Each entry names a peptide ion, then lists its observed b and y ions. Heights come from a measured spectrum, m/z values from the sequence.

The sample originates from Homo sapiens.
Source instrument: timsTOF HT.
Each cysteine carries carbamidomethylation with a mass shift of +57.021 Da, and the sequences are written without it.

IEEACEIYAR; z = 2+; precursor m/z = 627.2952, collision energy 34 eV
243.134 (100.00) = b2, 372.177 (20.00) = b3, 409.219 (62.84) = y3, 443.214 (82.86) = b4
522.303 (31.42) = y4, 651.346 (69.29) = y5, 732.287 (44.29) = b6, 811.377 (68.55) = y6
882.414 (89.99) = y7, 1011.456 (92.87) = y8, 1140.499 (52.15) = y9

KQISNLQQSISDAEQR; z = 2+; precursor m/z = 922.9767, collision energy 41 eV
303.178 (84.47) = y2, 457.277 (54.30) = b4, 503.257 (100.00) = y4, 571.320 (39.65) = b5
705.316 (72.41) = y6, 812.462 (33.62) = b7, 818.400 (62.94) = y7, 905.432 (25.85) = y8
1342.696 (36.21) = b12, 1475.708 (37.94) = y13

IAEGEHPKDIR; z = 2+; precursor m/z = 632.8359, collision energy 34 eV
288.203 (100.00) = y2, 628.378 (54.88) = y5, 637.294 (46.53) = b6, 765.437 (40.28) = y6
951.501 (32.64) = y8, 977.469 (16.66) = b9, 1080.543 (43.07) = y9, 1090.553 (44.43) = b10

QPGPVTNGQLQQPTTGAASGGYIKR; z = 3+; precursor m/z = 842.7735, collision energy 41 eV
303.214 (24.00) = y2, 426.240 (34.67) = y8++, 490.270 (50.24) = y10++, 540.793 (52.88) = y11++
636.383 (36.01) = y5, 639.844 (56.88) = y13++, 693.404 (69.78) = y6, 703.873 (46.22) = y14++
751.373 (100.00) = b8, 767.902 (42.21) = y15++, 780.436 (13.78) = y7, 824.444 (25.34) = y16++
879.432 (18.66) = b9, 922.510 (17.77) = y9, 979.532 (30.22) = y10, 1024.530 (40.89) = y20++
1074.064 (43.55) = y21++, 1080.580 (20.45) = y11, 1181.627 (19.12) = y12, 1248.633 (20.45) = b12
1278.680 (22.22) = y13, 1406.739 (19.56) = y14

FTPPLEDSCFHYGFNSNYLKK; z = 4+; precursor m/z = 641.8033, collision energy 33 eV
249.123 (100.00) = b2, 388.292 (70.36) = y3, 433.740 (57.62) = y7++, 551.355 (78.81) = y4
617.317 (44.07) = y10++, 665.398 (63.57) = y5, 685.846 (52.54) = y11++, 752.430 (71.19) = y6
866.473 (66.11) = y7, 1061.489 (24.57) = y17++

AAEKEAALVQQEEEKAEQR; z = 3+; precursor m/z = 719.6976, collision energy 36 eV
303.178 (67.29) = y2, 400.219 (100.00) = b4, 503.257 (37.50) = y4, 529.262 (19.64) = b5
631.352 (56.54) = y5, 760.395 (27.39) = y6, 763.870 (74.41) = b14++, 814.916 (22.62) = y14++
879.437 (86.91) = y15++, 883.488 (21.42) = b9, 889.437 (19.64) = y7, 991.987 (43.46) = b18++
1011.547 (23.80) = b10

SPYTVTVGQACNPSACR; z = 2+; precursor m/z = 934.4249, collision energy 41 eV
348.155 (35.60) = b3, 406.187 (36.47) = y3, 449.203 (100.00) = b4, 493.219 (65.77) = y4
548.271 (41.43) = b5, 590.271 (14.42) = y5, 649.319 (99.12) = b6, 704.314 (11.71) = y6
748.388 (27.03) = b7, 805.409 (58.54) = b8, 864.345 (32.89) = y7, 933.468 (32.89) = b9
935.382 (34.23) = y8, 1004.505 (29.27) = b10, 1063.441 (25.22) = y9, 1120.462 (25.22) = y10
1164.535 (20.28) = b11, 1219.531 (24.33) = y11, 1278.578 (15.32) = b12, 1320.578 (25.68) = y12
1419.647 (19.82) = y13, 1462.663 (14.42) = b14, 1520.694 (26.12) = y14

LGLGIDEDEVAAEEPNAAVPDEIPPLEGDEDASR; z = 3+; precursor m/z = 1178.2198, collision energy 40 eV
569.329 (56.54) = b6, 577.258 (54.09) = y5, 593.273 (89.37) = y11++, 649.815 (76.22) = y12++
749.306 (28.69) = y7, 820.376 (64.76) = y15++, 869.910 (70.49) = y16++, 878.349 (38.53) = y8
991.433 (100.00) = y9, 1041.510 (52.45) = b10, 1046.495 (19.67) = y20++, 1112.547 (51.64) = b11
1183.584 (46.71) = b12, 1185.538 (81.12) = y11, 1246.575 (90.14) = y24++, 1538.722 (35.24) = b15
1639.745 (60.66) = y15

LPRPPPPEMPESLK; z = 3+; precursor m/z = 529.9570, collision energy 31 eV
184.126 (71.53) = b3++, 232.653 (97.31) = b4++, 281.179 (91.11) = b5++, 287.166 (90.67) = y5++
329.705 (48.44) = b6++, 347.229 (29.32) = y3, 367.245 (100.00) = b3, 378.232 (40.89) = b7++
442.753 (64.01) = b8++, 464.298 (21.34) = b4, 476.271 (31.57) = y4, 514.260 (20.89) = y9++
561.351 (17.33) = b5, 562.786 (70.65) = y10++, 573.324 (80.47) = y5, 621.321 (27.10) = b11++
704.365 (79.98) = y6, 737.890 (52.00) = y13++, 833.407 (15.11) = y7, 884.499 (36.01) = b8
930.460 (71.53) = y8, 1015.539 (19.12) = b9, 1027.513 (12.45) = y9, 1221.618 (34.23) = y11

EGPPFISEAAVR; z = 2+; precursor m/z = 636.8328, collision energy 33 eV
416.262 (49.22) = y4, 528.245 (73.10) = b5, 545.304 (73.83) = y5, 632.336 (53.08) = y6
745.420 (35.38) = y7, 857.404 (41.53) = b8, 892.489 (100.00) = y8, 989.541 (26.93) = y9

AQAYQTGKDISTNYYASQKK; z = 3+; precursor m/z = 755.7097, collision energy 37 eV
271.140 (85.69) = b3, 482.230 (66.06) = b9++, 490.298 (100.00) = y4, 551.780 (82.13) = y9++
561.336 (76.81) = y5, 562.262 (63.38) = b5, 663.310 (58.06) = b6, 689.833 (79.44) = b13++
720.331 (41.97) = b7, 724.399 (44.65) = y6, 801.910 (48.22) = y14++, 852.434 (33.94) = y15++
887.462 (72.31) = y7, 963.453 (60.69) = b9, 1033.513 (74.12) = y18++, 1189.585 (42.85) = y10

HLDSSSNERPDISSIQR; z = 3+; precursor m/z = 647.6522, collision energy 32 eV
251.150 (23.63) = b2, 503.294 (24.73) = y4, 619.773 (24.00) = b11++, 701.358 (27.64) = y12++
703.410 (16.00) = y6, 741.316 (46.19) = b7, 788.390 (27.27) = y14++, 845.903 (100.00) = y15++
902.445 (17.09) = y16++, 915.489 (46.56) = y8

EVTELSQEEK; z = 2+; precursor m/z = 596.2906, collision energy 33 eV
330.166 (72.12) = b3, 405.198 (47.53) = y3, 459.209 (36.06) = b4, 533.257 (99.17) = y4
572.293 (36.06) = b5, 620.289 (100.00) = y5, 733.373 (40.99) = y6, 862.415 (36.06) = y7
963.463 (67.24) = y8